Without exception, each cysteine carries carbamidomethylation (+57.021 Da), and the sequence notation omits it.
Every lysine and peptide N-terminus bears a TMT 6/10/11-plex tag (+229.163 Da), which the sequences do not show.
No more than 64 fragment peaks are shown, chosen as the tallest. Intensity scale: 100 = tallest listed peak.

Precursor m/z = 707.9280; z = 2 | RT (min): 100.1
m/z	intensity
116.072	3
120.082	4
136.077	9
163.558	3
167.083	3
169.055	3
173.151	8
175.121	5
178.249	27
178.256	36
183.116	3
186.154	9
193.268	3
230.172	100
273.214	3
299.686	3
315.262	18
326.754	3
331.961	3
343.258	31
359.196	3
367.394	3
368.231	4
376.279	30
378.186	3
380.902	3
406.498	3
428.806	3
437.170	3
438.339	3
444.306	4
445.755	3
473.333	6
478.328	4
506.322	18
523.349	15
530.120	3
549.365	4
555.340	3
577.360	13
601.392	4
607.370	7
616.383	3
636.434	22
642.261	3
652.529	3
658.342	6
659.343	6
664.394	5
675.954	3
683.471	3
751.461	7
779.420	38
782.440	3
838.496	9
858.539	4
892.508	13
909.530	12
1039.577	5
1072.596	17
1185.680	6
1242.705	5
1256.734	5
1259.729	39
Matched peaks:
| m/z | ion |
|---|---|
| 376.28 | y1+ +K |
| 523.35 | y2+ +F |
| 636.43 | y3+ +L |
| 751.46 | y4+ +D |
| 838.50 | y5+ +S |
| 909.53 | y6+ +A |
| 1072.60 | y7+ +Y |
| 343.26 | b1+ +L |
| 506.32 | b2+ +Y |
| 577.36 | b3+ +A |
| 664.39 | b4+ +S |
| 779.42 | b5+ +D |
| 892.51 | b6+ +L |
| 1039.58 | b7+ +F |
| 315.26 | a1+ |
| 478.33 | a2+ |
| 549.37 | a3+ |
| 437.17 | internal-YASD |
| 120.08 | immonium F |
| 136.08 | immonium Y |
| 230.17 | cleaved tag |
Leading candidate: LYASDLFK
Chance of being right: 0.99
PTMs: only the fixed ones

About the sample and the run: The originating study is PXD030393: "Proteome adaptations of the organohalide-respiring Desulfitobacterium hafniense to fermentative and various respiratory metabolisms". Material from Desulfitobacterium hafniense DCB-2 was analysed. Sample conditions: strain: DCB-2; material: cells; extract: OFF-Gel peptide fraction; fraction: 06. Enzyme used for proteolysis: trypsin. Spectra were acquired by HCD fragmentation; the instrument was Orbitrap Fusion Lumos.